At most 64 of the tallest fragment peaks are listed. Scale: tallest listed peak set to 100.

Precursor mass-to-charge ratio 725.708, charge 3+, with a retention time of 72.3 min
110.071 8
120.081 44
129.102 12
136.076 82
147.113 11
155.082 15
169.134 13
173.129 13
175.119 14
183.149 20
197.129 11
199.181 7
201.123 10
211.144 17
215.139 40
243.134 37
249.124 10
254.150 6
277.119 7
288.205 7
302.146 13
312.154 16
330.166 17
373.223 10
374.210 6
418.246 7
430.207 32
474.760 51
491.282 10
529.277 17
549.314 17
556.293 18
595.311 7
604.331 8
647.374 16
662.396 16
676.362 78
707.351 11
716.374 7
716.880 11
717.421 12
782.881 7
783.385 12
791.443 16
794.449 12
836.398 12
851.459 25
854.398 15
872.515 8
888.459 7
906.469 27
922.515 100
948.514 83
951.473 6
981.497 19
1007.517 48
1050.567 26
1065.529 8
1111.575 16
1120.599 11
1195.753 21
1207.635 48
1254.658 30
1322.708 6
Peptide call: FETTFVEPIYPGFGVGTSVK
Confidence in the match: probable
Lower-ranked matches: none found
Chemical formula: C104H151N21O30 | Theoretical neutral mass: 2174.0936 Da | Intensity explained: 36% | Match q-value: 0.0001 | Residues whose order the peaks leave open: F1-E2, T3-E7, P8-I9, G14-V15, G16-V19
Labelled peaks: 120.08 F immonium, 129.10 y1-H2O, 136.08 Y immonium, 147.11 y1, 249.12 a2, 277.12 b2, 374.21 internal PIY, 474.76 y10²⁺, 491.28 y5, 556.29 y11²⁺, 647.37 y7, 716.88 y14-H2O²⁺, 794.45 y8, 851.46 y9, 854.40 b7, 948.51 y10, 1111.58 y11, 1207.64 y12-NH3
Probably mixed in: LESLTDEINFLR, charge 2, m/z 725.39; its peaks: 175.12 y1, 243.13 b2, 288.21 y2, 330.17 b3, 549.31 y4, 662.40 y5, 791.44 y6, 906.47 y7, 1007.52 y8, 1120.60 y9

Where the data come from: Source species: Scophthalmus maximus. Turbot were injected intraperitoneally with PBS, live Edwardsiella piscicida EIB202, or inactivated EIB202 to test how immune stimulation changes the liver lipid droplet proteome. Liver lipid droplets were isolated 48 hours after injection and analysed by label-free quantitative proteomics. Sample details: material: liver lipid droplets; time: 48 hours post-injection; treatment: PBS injection (control). The digesting enzyme was trypsin. MS2 spectra: HCD, acquired on Q Exactive HF.